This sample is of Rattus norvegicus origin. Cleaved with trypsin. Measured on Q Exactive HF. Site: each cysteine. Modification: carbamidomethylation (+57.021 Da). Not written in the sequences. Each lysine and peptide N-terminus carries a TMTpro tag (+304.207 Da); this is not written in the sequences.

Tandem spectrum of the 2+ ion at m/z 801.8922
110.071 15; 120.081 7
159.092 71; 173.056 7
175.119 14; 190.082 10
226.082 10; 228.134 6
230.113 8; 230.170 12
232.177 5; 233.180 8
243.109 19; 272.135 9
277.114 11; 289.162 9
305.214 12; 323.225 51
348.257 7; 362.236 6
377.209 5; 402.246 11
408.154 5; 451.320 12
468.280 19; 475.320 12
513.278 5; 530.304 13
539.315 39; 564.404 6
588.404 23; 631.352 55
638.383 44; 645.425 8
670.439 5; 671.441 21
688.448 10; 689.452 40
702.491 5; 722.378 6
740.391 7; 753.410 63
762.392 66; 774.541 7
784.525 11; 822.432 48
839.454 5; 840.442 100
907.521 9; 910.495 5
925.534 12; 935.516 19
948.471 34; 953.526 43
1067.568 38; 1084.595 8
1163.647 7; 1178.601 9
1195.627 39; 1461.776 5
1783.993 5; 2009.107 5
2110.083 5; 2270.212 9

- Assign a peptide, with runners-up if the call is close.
  YAVDSLNQMSGN
How sure: firm, 99%

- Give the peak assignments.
  173.056: y2-NH3, 190.082: y2, 228.134: int(LN), 243.109: int(NQ), 277.114: y3, 305.214: intact tag, 408.154: y4, 468.280: b1, 539.315: b2, 638.383: b3, 753.410: b4, 822.432: b5-H2O, 840.442: b5, 925.534: a6, 935.516: b6-H2O, 953.526: b6, 1067.568: b7, 1178.601: b8-NH3, 1195.627: b8

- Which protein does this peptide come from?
  Iron-sulfur clusters transporter ABCB7, mitochondrial (Abcb7, Q704E8), residues 163 to 174.

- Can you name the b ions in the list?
  b1, b2, b3, b4, b5, b6, b7 and b8.

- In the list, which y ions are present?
  y2, y3 and y4.